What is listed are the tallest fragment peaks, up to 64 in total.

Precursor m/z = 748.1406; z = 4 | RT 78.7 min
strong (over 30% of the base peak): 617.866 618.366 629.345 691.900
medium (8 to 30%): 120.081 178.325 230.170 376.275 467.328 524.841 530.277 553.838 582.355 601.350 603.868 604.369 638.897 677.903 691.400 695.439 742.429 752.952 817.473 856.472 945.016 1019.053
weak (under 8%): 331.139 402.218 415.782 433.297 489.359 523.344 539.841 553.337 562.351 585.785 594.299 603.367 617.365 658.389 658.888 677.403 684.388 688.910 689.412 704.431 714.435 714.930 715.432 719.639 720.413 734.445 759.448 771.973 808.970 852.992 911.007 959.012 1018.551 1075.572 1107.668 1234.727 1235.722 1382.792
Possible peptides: {"(tmt)-GDQVLNFS(ph)DAEDLIDDSK(tmt)LK(tmt)": "99%"}
Monoisotopic mass: 2988.5301 Da | Mass error: +1.1 ppm | Share of listed intensity explained: 43% | Backbone bonds with an ion: 15 of 19 | Protein match: Microspherule protein 1 (Mcrs1, Q99L90) | Position in protein: 275-294 | Taxon: Mus musculus | Order taken from the database: G1-D2, F7-D9, S17-K18
Annotated peaks:
m/z 376.275: y1 +K(tmt)
m/z 489.359: y2 +L
m/z 467.328: y4++ +SK(tmt)
m/z 524.841: y5++ +D
m/z 582.355: y6++ +D
m/z 638.897: y7++ +I
m/z 695.439: y8++ +L
m/z 752.952: y9++ +D
m/z 817.473: y10++ +E
m/z 852.992: y11++ +A
m/z 402.218: b2 +(tmt)-GD
m/z 530.277: b3 +Q
m/z 629.345: b4 +V
m/z 742.429: b5 +L
m/z 856.472: b6 +N
m/z 945.016: y13-H3PO4++
m/z 1018.551: y14-H3PO4++
m/z 1075.572: y15-H3PO4++
m/z 601.350: a4
m/z 714.435: a5
m/z 120.081: imm. F
m/z 230.170: tag ion
m/z 1019.053: y14-H3PO4++ iso1

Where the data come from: The specimen is from Mus musculus. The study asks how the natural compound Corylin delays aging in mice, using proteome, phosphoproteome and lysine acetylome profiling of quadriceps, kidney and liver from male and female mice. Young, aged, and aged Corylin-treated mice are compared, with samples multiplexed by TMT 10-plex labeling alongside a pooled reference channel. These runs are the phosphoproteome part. Protein digestion was performed with trypsin. Recorded on Orbitrap Fusion Lumos.